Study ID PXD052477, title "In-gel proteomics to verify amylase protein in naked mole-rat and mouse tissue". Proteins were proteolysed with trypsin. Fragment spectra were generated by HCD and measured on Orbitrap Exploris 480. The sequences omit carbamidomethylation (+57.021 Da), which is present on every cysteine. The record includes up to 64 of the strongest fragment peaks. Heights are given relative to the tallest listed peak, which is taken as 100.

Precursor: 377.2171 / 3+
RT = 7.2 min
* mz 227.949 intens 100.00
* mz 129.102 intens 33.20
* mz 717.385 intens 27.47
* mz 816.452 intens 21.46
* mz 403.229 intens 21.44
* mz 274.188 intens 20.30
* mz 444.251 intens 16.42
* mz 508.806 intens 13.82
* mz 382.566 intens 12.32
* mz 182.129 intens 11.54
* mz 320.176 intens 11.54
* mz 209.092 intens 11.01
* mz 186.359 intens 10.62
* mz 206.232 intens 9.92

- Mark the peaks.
  y(6) 717.385, y(7) 816.452, y(3) 403.229, y(2) 274.188, y(8)++ 444.251

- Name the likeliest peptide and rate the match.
  * NKAVGEKEVR, confident, 99%

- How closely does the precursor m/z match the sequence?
  The calculated m/z equals 377.2157; accordingly, the error equals +3.8 ppm.